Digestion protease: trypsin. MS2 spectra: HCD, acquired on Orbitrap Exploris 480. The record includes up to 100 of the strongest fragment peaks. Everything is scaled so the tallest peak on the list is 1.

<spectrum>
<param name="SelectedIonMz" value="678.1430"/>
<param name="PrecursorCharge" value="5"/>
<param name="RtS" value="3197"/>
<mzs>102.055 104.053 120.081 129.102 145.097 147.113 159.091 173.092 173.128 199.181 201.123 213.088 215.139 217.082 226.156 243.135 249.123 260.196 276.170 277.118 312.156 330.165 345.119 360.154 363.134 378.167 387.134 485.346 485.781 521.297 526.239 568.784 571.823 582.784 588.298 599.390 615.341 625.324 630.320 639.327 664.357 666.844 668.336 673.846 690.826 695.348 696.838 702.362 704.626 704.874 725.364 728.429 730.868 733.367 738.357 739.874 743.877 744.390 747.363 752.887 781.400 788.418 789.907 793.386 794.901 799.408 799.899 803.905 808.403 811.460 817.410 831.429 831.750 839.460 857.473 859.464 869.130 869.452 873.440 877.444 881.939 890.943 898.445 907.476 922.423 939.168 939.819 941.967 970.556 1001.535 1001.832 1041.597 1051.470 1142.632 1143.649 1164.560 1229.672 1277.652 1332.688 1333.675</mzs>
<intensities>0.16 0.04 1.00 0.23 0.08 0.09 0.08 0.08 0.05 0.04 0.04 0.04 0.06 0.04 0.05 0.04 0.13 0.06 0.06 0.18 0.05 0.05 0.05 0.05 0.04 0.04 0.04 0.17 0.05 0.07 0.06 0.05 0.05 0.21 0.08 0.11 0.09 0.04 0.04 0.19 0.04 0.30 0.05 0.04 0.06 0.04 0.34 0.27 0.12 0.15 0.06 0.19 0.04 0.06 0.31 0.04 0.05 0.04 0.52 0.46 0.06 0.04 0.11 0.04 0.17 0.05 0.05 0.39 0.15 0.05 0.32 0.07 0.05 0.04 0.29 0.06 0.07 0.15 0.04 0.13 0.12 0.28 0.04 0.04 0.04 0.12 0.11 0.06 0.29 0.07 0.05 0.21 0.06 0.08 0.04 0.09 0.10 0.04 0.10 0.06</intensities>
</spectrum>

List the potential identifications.
FKKEMEEELLDTLFETACSTALEENPKLK (confidence 99%)

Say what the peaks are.
147.113 (y1+) | 260.196 (y2+) | 485.346 (y4+) | 599.390 (y5+) | 728.429 (y6+) | 857.473 (y7+) | 970.556 (y8+) | 485.781 (y8++) | 1041.597 (y9+) | 521.297 (y9++) | 1142.632 (y10+) | 571.823 (y10++) | 1229.672 (y11+) | 615.341 (y11++) | 1332.688 (y12+) | 666.844 (y12++) | 702.362 (y13++) | 752.887 (y14++) | 817.410 (y15++) | 890.943 (y16++) | 276.170 (b2+) | 793.386 (b6+) | 1051.470 (b8+) | 526.239 (b8++) | 1164.560 (b9+) | 582.784 (b9++) | 1277.652 (b10+) | 639.327 (b10++) | 696.838 (b11++) | 747.363 (b12++) | 803.905 (b13++) | 877.444 (b14++) | 941.967 (b15++) | 129.102 (y1-H2O+) | 839.460 (y7-H2O+) | 743.877 (y14-H2O++) | 808.403 (y15-H2O++) | 881.939 (y16-H2O++) | 630.320 (b10-H2O++) | 738.357 (b12-H2O++) | 794.901 (b13-H2O++) | 145.097 (int(TA-CO)) | 173.092 (int(TA)) | 215.139 (int(TL)) | 217.082 (int(DT)) | 226.156 (int(PK)) | 243.135 (int(EL)) | 249.123 (int(FE-CO)) | 277.118 (int(FE)) | 312.156 (int(LDT-H2O)) | 330.165 (int(LDT)) | 360.154 (int(FET-H2O)) | 363.134 (int(TACS)) | 378.167 (int(FET)) | 102.055 (E immonium) | 104.053 (M immonium) | 120.081 (F immonium)

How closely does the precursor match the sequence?
The m/z calculates to 678.1407, so the error is +3.3 ppm.

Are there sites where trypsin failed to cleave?
Missed after K2, K3 and K27; count 3.

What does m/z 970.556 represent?
At m/z 970.556: y8+, corresponding to the last 8 residues (LEENPKLK), charge 1+.

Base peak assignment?
m/z 120.081 is F immonium: the immonium ion of phenylalanine.